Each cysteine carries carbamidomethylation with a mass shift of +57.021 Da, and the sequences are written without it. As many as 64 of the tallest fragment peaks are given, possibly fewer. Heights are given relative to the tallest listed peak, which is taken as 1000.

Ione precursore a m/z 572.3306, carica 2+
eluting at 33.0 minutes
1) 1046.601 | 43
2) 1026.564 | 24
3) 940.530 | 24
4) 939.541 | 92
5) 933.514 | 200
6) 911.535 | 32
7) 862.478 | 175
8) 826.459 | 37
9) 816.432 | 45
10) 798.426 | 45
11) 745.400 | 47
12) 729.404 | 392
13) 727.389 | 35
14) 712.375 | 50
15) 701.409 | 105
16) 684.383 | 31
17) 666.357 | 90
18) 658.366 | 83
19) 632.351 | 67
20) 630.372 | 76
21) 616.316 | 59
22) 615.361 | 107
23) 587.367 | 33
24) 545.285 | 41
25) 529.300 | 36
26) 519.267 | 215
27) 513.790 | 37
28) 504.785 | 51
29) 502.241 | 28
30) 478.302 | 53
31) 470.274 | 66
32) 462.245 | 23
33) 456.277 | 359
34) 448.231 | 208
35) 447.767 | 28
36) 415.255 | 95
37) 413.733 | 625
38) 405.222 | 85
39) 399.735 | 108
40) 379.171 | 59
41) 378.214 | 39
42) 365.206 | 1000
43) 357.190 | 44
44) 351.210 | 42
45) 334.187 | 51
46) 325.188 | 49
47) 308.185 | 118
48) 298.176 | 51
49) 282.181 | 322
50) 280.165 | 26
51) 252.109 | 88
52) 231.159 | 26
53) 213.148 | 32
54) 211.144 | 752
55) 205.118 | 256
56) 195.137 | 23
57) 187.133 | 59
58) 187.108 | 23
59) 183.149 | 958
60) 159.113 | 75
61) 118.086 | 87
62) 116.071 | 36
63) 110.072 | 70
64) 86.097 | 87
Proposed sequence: PLAPVHNPISV
How sure: 99%
Calculated mass: 1142.6448 Da
Precursor mass error: +1.6 ppm
Bonds covered: 9 of 10
Precursor neutral mass: 1142.647 Da
Fragment matches: 86.10 -> L/I immonium, 110.07 -> H immonium, 118.09 -> y1, 183.15 -> a2, 187.11 -> y2-H2O, 205.12 -> y2, 211.14 -> b2, 252.11 -> internal-HN, 280.17 -> internal-PIS-H2O, 282.18 -> b3, 298.18 -> internal-PIS, 308.19 -> b6²⁺, 325.19 -> internal-NPI, 334.19 -> internal-PVH, 365.21 -> b7²⁺, 405.22 -> b8-NH3²⁺, 413.73 -> b8²⁺, 415.26 -> y4, 448.23 -> internal-PVHN, 462.25 -> internal-HNPI, 470.27 -> b9²⁺, 478.30 -> b5, 504.79 -> b10-H2O²⁺, 513.79 -> b10²⁺, 529.30 -> y5, 545.29 -> internal-PVHNP, 587.37 -> a6, 615.36 -> b6, 658.37 -> internal-PVHNPI, 666.36 -> y6, 701.41 -> a7, 712.38 -> b7-NH3, 729.40 -> b7, 826.46 -> b8, 862.48 -> y8, 933.51 -> y9, 939.54 -> b9, 1026.56 -> b10, 1046.60 -> y10

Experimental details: Species of origin: Homo sapiens. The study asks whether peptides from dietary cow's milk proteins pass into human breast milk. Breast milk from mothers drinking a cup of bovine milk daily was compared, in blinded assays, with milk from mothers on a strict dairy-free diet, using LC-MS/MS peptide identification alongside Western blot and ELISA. Experimental condition: material: breast milk. Fragmentation = HCD.